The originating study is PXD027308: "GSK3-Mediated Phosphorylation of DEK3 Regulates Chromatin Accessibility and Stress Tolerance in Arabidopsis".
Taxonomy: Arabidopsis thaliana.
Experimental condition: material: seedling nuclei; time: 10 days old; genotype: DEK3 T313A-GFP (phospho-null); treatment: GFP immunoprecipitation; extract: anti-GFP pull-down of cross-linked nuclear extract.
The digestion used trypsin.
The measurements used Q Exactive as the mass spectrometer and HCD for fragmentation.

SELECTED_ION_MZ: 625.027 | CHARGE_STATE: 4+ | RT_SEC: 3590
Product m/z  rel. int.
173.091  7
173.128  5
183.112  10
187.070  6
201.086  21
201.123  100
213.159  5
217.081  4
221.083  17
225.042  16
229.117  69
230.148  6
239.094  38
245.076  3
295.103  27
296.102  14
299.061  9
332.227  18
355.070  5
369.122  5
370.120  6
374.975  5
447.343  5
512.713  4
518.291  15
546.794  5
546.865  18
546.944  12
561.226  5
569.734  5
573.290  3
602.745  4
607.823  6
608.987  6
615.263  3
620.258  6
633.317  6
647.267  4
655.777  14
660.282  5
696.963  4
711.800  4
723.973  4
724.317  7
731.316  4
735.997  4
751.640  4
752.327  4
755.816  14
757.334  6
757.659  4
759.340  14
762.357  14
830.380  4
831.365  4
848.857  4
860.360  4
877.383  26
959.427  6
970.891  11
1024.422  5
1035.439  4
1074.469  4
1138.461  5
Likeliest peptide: VEVTKDEGQ[Deamidated]AEATNM[Oxidation]DEDADGKK (highly likely)
PTMs: deamidation on Q9 and oxidation on M15
Elemental formula: C99H161N27O46S
Backbone bonds with an ion: 14 of 22
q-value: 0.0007
Observed mass: 2496.079 Da
Order not fixed by the main ion series: V1-E2, T4-K5, D6-E7, G8-Q9, A10-E11, A19-D20, G21-K23
Matched peaks: 201.123 a2, 229.117 b2, 877.383 y8, 201.086 int Q[Deamidated]A, 332.227 y3, 518.291 y5, 655.777 y12++, 762.357 y7, 755.816 y14++, 970.891 y18++, 173.091 int AT, 633.317 y6, 620.258 y11++, 230.148 int TK, 187.070 int EG, 1024.422 y9, 561.226 y10-NH3++, 569.734 y10++, 1138.461 y10, 512.713 y9++, 860.360 y8-NH3, 723.973 y20+++, 848.857 y16++, 217.081 int DE-CO, 647.267 y12-NH3++, 1074.469 y10-CH4SO, 245.076 int DE